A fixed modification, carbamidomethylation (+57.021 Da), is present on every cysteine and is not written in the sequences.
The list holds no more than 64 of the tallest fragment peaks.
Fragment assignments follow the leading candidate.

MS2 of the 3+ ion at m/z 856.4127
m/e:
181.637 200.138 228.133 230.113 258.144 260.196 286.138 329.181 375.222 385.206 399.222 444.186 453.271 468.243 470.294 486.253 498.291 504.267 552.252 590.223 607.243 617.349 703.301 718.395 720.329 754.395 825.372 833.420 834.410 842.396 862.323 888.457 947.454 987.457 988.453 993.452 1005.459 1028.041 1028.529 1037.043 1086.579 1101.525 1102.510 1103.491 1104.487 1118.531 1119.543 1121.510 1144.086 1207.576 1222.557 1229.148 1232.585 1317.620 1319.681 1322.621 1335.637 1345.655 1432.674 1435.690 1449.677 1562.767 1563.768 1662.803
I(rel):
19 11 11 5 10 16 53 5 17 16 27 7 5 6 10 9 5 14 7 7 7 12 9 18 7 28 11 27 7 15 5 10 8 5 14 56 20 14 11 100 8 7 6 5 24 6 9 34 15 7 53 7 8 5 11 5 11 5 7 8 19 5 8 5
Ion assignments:
  260.196 y2
  375.222 y3
  504.267 y4
  617.349 y5
  718.395 y6
  833.420 y7
  993.452 y8
  1121.510 y9
  1222.557 y10
  1335.637 y11
  1449.677 y12
  1562.767 y13
  286.138 b3
  399.222 b4
  486.253 b5
  842.396 b8
  1005.459 b9
  1232.585 b11
  1103.491 y9-H2O
  1104.487 y9-NH3
  552.252 y9-H2O(2+)
  1317.620 y11-H2O
  468.243 b5-H2O
  825.372 b8-NH3
  987.457 b9-H2O
  1101.525 b10-NH3
  258.144 a3
  200.138 IN-CO internal
  228.133 IN internal
  230.113 TQ internal
  329.181 NLT internal
  1563.768 y13 M+1
Likeliest peptide: N[+0.9840]GLLSNNQYINLTQCDTLEDLK
Confidence in the match: 95%
PTMs: deamidation on N1; Protein match: V-type proton ATPase subunit d (VMA6, P32366); Species: Saccharomyces cerevisiae; Precursor neutral mass: 2566.216 Da; Stretches of unproven order: N1-L3, N6-Q8, L21-K22

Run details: Organism(s): Saccharomyces cerevisiae. The study asks which proteins, especially retromer cargoes, accumulate in the vacuole when the retromer subunit Vps35 is missing. Vacuoles were isolated from wild-type and vps35 deletion budding yeast grown to stationary phase and compared by label-free proteomics. Sample details: strain: BY4741; material: isolated vacuoles; genotype: vps35 deletion; time: stationary phase. Proteolysis was carried out with trypsin. Recorded with HCD fragmentation (instrument: Orbitrap Eclipse).